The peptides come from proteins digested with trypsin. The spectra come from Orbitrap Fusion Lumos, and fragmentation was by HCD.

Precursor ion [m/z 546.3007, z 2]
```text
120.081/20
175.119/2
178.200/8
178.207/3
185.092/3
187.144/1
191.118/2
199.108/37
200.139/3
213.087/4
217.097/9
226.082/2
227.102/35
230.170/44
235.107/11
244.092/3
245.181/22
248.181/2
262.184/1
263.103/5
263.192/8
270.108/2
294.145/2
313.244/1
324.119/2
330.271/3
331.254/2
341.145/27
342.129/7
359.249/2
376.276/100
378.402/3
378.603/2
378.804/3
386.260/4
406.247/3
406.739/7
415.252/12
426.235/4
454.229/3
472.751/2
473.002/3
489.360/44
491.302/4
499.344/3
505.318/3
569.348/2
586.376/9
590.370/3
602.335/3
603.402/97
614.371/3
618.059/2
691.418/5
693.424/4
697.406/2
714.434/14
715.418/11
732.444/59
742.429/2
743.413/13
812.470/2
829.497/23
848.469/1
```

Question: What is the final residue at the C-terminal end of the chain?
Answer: The residue is lysine (K).

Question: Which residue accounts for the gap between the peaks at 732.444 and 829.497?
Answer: Difference 97.053, in line with proline (P) (residue mass 97.053).

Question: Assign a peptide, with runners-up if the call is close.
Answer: FDPENIK[+229.1629]
Chance of being right: 0.98
Alternatives: -

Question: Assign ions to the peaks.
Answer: 376.276 = y1 +K[+229.1629], 489.360 = y2 +I, 603.402 = y3 +N, 732.444 = y4 +E, 829.497 = y5 +P, 415.252 = y5^2, 263.103 = b2 +FD, 359.249 = y1-NH3, 586.376 = y3-NH3, 714.434 = y4-H2O, 715.418 = y4-NH3, 812.470 = y5-NH3, 406.247 = y5-H2O^2, 406.739 = y5-NH3^2, 235.107 = a2, 185.092 = internal DP-CO, 199.108 = internal PE-CO, 213.087 = internal DP, 226.082 = internal EN-H2O, 227.102 = internal PE, 244.092 = internal EN, 324.119 = internal DPE-H2O, 341.145 = internal PEN, 342.129 = internal DPE, 454.229 = internal PENI, 120.081 = F immonium, 230.170 = intact tag